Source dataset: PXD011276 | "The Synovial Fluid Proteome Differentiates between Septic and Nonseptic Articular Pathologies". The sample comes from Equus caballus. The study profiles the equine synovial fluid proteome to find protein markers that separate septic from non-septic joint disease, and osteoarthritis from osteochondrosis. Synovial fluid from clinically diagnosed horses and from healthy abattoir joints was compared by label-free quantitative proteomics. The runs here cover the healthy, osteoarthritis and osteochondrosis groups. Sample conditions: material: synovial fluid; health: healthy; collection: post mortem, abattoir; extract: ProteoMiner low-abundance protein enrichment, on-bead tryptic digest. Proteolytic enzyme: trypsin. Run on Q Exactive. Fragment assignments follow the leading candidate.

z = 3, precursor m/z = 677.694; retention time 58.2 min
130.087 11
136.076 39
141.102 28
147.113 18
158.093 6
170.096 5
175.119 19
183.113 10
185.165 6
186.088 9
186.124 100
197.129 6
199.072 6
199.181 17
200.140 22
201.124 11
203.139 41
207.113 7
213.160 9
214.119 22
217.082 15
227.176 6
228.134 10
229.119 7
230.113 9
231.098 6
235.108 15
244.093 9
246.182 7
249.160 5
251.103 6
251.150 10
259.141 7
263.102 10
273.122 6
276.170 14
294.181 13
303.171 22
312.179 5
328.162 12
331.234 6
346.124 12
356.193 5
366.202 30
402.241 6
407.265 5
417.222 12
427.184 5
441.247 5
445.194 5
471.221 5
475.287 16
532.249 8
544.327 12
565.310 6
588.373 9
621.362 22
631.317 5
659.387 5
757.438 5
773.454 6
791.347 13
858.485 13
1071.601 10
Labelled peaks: 147.113: y1 +K, 294.181: y2 +F, 407.265: y3 +L, 544.327: y4 +H, 757.438: y6 +NV, 858.485: y7 +T, 1071.601: y9 +NV, 214.119: b2 +(+57.02)-GV, 328.162: b3 +N, 441.247: b4 +L, 130.087: y1-NH3, 276.170: y2-H2O, 186.124: a2, 356.193: int NLQ, 471.221: int NLQD, 136.076: Y immonium
Ranking:
1. (+57.02)-GVNLQDYLNVTNVHLFK, probability 70%